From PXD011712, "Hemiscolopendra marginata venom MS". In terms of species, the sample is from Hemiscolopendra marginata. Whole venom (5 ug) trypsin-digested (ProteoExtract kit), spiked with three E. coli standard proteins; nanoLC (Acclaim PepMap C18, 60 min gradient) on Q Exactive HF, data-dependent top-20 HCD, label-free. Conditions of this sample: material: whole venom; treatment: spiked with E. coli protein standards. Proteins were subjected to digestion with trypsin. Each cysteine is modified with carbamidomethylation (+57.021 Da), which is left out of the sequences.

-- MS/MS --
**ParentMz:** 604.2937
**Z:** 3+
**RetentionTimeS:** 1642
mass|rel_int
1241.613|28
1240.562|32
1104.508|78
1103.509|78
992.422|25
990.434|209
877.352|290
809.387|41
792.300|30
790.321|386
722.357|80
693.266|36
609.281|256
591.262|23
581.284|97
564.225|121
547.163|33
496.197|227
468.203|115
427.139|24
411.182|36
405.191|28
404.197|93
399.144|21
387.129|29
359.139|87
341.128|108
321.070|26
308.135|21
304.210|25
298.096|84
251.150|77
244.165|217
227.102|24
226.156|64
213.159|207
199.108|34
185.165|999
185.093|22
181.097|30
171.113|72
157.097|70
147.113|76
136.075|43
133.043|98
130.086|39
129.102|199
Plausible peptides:
1. LVPTCHLLSPECCPK [99%]
Modified residues: only the fixed ones; Chemical formula: C77H127N21O23S3; Explained intensity: 88%; Cleavages seen: 10 of 14; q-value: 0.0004; Neutral mass: 1809.859 Da; Order not shown by the fragments: L1-V2, P3-H6
Identified fragments:
129.102	y1-H2O
130.086	y1-NH3
133.043	Imm-C(cam)
147.113	y1
157.097	internal-SP-CO
171.113	internal-PT-CO
181.097	internal-PT-H2O
185.093	internal-SP
185.165	a2
199.108	internal-PT
213.159	b2
226.156	y2-H2O
227.102	internal-PE
244.165	y2
251.150	internal-HL
298.096	internal-CH
321.070	internal-CC
341.128	internal-PTC-H2O
359.139	internal-PTC
387.129	internal-PEC
399.144	internal-TCH
404.197	y3
411.182	internal-CHL
496.197	internal-PTCH
547.163	internal-PECC
564.225	y4
609.281	internal-PTCHL
693.266	y5
790.321	y6
877.352	y7
990.434	y8
1103.509	y9
1104.508	y9 13C